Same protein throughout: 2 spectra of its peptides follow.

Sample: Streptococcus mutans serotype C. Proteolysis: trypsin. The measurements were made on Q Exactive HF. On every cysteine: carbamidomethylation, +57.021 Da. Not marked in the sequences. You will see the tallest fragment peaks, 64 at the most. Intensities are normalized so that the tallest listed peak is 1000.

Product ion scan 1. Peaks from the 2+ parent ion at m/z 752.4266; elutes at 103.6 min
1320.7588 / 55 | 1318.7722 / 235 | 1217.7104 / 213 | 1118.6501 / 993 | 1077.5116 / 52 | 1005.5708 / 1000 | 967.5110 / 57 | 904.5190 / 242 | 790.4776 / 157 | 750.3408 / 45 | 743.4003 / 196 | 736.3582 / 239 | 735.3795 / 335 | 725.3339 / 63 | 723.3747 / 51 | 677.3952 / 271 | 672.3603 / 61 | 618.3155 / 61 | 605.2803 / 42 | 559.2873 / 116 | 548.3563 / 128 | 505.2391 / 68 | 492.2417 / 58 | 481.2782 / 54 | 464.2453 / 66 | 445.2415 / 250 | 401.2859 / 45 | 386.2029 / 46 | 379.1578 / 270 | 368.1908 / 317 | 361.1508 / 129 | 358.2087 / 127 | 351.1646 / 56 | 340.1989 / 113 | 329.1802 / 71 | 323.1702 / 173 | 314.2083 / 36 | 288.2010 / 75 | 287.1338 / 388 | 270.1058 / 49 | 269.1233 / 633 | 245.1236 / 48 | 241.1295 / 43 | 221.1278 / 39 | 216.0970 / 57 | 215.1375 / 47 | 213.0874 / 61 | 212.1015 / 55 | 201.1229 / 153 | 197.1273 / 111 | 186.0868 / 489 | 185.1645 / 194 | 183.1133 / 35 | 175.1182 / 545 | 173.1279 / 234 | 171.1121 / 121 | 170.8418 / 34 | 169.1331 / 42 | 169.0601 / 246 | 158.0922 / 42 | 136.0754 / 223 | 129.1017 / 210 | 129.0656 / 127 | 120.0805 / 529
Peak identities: 175.12 (y1); 288.20 (y2); 401.29 (y3); 548.36 (y4); 677.40 (y5); 790.48 (y6); 904.52 (y7); 1005.57 (y8); 1118.65 (y9); 1217.71 (y10); 1318.77 (y11); 186.09 (b2); 287.13 (b3); 386.20 (b4); 169.06 (b2-NH3); 269.12 (b3-H2O); 270.11 (b3-NH3); 368.19 (b4-H2O); 481.28 (b5-H2O); 158.09 (a2); 358.21 (a4); 173.13 (internal TV-CO); 183.11 (internal TV-H2O); 197.13 (internal IT-H2O); 201.12 (internal TV); 215.14 (internal IT); 216.10 (internal TN); 314.21 (internal TVI); 329.18 (internal QTV); 120.08 (imm F)
Proposed peptide: GQTVITNIEFILR (prob. 0.99)

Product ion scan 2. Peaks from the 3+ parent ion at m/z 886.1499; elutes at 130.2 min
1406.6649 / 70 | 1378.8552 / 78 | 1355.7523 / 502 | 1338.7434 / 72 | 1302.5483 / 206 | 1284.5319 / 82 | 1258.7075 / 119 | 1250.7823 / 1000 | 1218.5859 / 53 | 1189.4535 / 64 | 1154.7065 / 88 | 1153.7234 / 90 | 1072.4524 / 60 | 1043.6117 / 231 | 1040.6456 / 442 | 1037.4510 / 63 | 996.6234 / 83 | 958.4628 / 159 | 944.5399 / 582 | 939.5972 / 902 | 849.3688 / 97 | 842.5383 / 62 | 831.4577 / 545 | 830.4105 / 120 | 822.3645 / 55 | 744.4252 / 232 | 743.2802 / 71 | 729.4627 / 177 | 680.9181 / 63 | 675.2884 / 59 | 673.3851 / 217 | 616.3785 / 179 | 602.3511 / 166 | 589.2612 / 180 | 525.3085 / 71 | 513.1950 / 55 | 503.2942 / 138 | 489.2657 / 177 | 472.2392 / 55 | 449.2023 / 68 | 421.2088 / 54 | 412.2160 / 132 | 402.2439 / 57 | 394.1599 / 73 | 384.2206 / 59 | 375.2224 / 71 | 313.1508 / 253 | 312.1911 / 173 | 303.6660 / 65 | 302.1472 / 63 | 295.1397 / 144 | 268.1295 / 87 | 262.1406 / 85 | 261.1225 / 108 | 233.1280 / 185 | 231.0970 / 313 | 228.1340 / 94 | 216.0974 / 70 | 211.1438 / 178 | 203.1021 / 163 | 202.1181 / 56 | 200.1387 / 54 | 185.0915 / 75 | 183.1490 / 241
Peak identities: 402.24 (y4); 503.29 (y5); 616.38 (y6); 729.46 (y7); 842.54 (y8); 939.60 (y9); 1040.65 (y10); 1153.72 (y11); 1250.78 (y12); 1378.86 (y13); 449.20 (b4); 1037.45 (b10); 1406.66 (b13); 680.92 (y13-H2O^2); 268.13 (b3-H2O); 421.21 (a4); 228.13 (internal AVG); 302.15 (internal PGF); 312.19 (internal PIT); 589.26 (internal PGFATD)
Proposed peptide: TSPYPGFATDLQQPITPLLLTAVGR (prob. 0.99)
Probable co-eluting peptide: TEYSFDSGSTNLPSQVLSAALNLDK, 3+, precursor 886.44. Ions: 231.10 (b2); 262.14 (y2); 375.22 (y3); 394.16 (b3); 489.27 (y4); 602.35 (y5); 673.39 (y6); 744.43 (y7); 831.46 (y8); 944.54 (y9); 1043.61 (y10); 1258.71 (y12); 1302.55 (b12); 1355.75 (y13)

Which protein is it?
UDP-N-acetylglucosamine 1-carboxyvinyltransferase 2 (murA2, Q8DT24).

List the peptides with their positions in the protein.
TSPYPGFATDLQQPITPLLLTAVGR (297-321), GQTVITNIEFILR (386-398).

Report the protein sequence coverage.
They account for 38 of the protein's 419 residues (9%).